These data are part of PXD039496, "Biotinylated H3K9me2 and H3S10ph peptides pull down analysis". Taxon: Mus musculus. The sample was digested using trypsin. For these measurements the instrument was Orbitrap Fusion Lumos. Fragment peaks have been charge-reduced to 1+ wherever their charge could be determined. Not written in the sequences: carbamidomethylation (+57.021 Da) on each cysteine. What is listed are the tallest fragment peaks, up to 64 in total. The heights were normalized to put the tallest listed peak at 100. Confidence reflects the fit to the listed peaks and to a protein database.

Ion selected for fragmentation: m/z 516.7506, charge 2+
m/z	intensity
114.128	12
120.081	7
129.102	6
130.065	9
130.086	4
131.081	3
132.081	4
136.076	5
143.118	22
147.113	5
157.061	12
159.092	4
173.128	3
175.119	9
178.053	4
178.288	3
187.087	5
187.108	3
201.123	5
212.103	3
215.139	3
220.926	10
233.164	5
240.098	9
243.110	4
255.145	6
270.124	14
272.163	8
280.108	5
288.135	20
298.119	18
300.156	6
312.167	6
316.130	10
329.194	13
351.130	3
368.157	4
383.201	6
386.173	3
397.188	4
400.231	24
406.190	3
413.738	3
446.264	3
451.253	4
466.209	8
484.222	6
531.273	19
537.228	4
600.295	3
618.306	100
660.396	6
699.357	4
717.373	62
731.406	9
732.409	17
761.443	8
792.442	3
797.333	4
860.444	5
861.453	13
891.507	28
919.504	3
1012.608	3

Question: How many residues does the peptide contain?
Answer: Number of residues: 9.

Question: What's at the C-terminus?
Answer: R, that is, arginine.

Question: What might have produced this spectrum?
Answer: EWVSMAGPR
How sure: 0.99
Could also be: nothing close

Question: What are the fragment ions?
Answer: y1 at 175.12; y3 at 329.19; y4 at 400.23; y5 at 531.27; y6 at 618.31; y7 at 717.37; b2 at 316.13; y2-NH3 at 255.15; y3-NH3 at 312.17; y4-NH3 at 383.20; y6-H2O at 600.30; y7-H2O at 699.36; b2-H2O at 298.12; b3-H2O at 397.19; b4-H2O at 484.22; a2 at 288.14; int. VS at 187.11; immonium W at 159.09

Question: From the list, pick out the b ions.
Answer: b2.

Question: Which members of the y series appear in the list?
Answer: y1, y3, y4, y5, y6 and y7.